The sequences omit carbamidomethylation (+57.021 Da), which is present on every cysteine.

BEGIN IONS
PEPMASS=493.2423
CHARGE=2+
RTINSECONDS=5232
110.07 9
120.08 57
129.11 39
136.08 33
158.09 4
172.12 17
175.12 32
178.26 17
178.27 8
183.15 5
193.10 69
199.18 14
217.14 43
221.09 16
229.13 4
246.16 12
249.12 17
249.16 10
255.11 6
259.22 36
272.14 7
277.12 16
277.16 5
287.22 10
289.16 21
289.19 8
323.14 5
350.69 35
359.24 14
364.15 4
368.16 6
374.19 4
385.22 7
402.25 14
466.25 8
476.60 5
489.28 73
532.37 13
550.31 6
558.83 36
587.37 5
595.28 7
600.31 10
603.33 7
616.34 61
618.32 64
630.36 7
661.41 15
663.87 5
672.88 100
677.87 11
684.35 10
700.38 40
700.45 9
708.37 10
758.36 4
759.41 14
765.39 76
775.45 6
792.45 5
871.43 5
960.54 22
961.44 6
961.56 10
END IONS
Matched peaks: 175.12 (y1 +R), 289.16 (y3 +GG), 402.25 (y4 +L), 489.28 (y5 +S), 618.32 (y6 +E), 765.39 (y7 +F), 221.09 (b2 +GY), 368.16 (b3 +F), 158.09 (y1-NH3), 272.14 (y3-NH3), 385.22 (y4-NH3), 600.31 (y6-H2O), 374.19 (y7-H2O(2+)), 193.10 (a2), 364.15 (int(FES)), 120.08 (imm. F), 136.08 (imm. Y)
Best candidate: GYFESLGGR (prob. 0.99)
PTMs: none | Explained intensity: 40% | Bond coverage: 6 of 8 | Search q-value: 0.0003 | From protein: Oxidoreductase protein (RHE_CH00742, Q2KC80) | Measured neutral mass: 984.470 Da | Residues the ladder does not order: G1-Y2

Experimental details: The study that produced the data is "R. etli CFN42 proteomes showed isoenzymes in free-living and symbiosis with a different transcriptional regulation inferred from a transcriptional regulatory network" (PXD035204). The analysed material came from Rhizobium etli CFN 42. Proteins were proteolysed with trypsin. These are HCD spectra acquired on LTQ.